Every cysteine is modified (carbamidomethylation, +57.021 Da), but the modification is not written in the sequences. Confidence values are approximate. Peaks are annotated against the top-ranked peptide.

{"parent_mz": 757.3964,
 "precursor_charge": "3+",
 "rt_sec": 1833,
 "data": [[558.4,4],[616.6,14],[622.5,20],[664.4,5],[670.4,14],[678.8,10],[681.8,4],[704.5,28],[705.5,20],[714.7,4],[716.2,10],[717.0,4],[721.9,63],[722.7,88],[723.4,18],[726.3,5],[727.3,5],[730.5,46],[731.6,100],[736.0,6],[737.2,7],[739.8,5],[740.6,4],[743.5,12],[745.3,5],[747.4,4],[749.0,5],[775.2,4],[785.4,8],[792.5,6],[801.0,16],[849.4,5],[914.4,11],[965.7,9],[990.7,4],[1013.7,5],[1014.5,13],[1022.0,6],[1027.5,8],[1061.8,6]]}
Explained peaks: 670.4 [y6]; 785.4 [y7]; 914.4 [y8]; 1027.5 [y9]; 965.7 [y17^2+]; 1022.0 [y18^2+]; 622.5 [b11^2+]; 678.8 [b12^2+]; 743.5 [b13^2+]; 801.0 [b14^2+]; 849.4 [b15^2+]
Proposed peptide: NLLHISHEGLELEDPSLEPK - probable, 90%
PTMs: none | Elemental formula: C100H160N26O34 | Matched intensity: 19% | Cleavages seen: 7 of 19 | Taxon: Eubacterium limosum | Neutral mass: 2269.167 Da

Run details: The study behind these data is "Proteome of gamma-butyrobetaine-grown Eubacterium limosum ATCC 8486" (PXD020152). Source species: Eubacterium limosum. Recorded for this sample: strain: ATCC 8486; genome: CP019962.1; material: cells; treatment: gamma-butyrobetaine as growth substrate; dose: 50 mM; medium: defined anaerobic low salt medium. Enzymatic digestion was performed using trypsin. The data come from Orbitrap Fusion. Low-resolution MS/MS; allow 0.5 m/z on fragment masses.